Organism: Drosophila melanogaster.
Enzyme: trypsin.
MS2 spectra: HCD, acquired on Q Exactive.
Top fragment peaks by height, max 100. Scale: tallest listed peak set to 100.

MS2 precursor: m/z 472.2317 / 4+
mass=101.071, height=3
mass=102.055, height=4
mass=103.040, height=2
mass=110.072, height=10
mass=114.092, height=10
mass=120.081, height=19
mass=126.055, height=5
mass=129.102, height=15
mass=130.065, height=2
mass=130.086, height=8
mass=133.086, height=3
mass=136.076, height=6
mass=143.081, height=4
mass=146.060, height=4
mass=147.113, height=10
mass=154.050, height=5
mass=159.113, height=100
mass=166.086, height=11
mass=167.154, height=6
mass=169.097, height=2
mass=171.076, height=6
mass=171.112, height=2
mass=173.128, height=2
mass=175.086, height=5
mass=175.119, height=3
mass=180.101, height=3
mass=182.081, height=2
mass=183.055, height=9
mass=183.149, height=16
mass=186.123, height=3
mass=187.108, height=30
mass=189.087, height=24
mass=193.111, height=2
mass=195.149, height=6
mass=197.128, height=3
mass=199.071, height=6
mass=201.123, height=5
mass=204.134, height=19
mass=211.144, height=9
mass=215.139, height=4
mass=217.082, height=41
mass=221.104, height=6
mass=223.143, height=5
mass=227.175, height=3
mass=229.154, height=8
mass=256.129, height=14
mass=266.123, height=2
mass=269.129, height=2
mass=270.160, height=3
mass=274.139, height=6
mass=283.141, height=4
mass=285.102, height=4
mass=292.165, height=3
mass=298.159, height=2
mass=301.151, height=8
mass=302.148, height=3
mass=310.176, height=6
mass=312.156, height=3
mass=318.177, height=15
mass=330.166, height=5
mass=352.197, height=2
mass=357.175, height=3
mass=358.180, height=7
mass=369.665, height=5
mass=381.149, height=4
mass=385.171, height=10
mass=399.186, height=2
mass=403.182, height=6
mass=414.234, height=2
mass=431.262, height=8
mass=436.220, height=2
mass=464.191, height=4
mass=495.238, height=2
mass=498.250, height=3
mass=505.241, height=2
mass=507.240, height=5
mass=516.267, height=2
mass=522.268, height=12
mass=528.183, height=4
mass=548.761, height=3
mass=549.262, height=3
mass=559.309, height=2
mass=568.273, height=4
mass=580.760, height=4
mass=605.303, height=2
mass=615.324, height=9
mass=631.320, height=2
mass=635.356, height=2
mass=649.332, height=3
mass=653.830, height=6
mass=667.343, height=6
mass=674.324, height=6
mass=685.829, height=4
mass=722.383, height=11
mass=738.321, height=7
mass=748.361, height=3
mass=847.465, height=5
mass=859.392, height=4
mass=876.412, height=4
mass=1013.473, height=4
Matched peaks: y1 = 147.11, y2 = 204.13, y3 = 318.18, y4 = 431.26, y6 = 748.36, y7 = 876.41, y8 = 1013.47, y8^2 = 507.24, y9^2 = 580.76, y11^2 = 685.83, b2 = 187.11, b3 = 274.14, b4 = 403.18, b5 = 516.27, y1-H2O = 129.10, y1-NH3 = 130.09, y2-H2O = 186.12, y3-NH3 = 301.15, y4-NH3 = 414.23, y7-NH3 = 859.39, y9-CH4SO^2 = 548.76, y11-CH4SO^2 = 653.83, b2-H2O = 169.10, b3-H2O = 256.13, b4-H2O = 385.17, b5-H2O = 498.25, a2 = 159.11, int. SEL-H2O = 312.16, int. SEL = 330.17, int. PIM[Oxidation] = 358.18, int. HQD = 381.15, int. PIM[Oxidation]H = 495.24, int. M[Oxidation]HQD = 528.18, int. PIM[Oxidation]HQD = 738.32, Q immonium = 101.07, E immonium = 102.06, H immonium = 110.07, y9-CH4SO^2+i = 549.26
Rank 1: SVSELPIM[Oxidation]HQDW[Oxidation]LNGK
Confidence: 0.75
Other contenders: something unlisted, 0.25